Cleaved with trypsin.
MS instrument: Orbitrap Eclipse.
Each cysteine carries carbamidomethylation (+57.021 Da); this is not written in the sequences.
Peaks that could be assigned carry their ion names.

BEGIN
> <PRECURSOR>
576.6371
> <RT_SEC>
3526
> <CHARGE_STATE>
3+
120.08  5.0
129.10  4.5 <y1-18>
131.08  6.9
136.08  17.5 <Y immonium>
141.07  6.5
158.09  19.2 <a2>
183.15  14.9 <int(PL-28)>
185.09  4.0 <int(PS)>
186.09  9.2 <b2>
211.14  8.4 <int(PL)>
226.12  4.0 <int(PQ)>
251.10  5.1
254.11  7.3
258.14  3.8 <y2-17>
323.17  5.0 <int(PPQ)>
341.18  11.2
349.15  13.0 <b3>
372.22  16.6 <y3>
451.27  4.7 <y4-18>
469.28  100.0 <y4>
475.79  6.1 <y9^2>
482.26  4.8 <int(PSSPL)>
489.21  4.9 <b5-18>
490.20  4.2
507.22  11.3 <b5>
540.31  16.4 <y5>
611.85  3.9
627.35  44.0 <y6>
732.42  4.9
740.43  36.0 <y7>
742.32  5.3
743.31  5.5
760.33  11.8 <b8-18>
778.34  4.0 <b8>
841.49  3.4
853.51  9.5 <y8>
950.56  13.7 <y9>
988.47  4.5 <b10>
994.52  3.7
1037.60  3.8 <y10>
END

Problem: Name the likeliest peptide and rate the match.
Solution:
* NAYGTPSSPLLSAPPQK	0.99

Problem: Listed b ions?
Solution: b2, b3, b5, b8 and b10.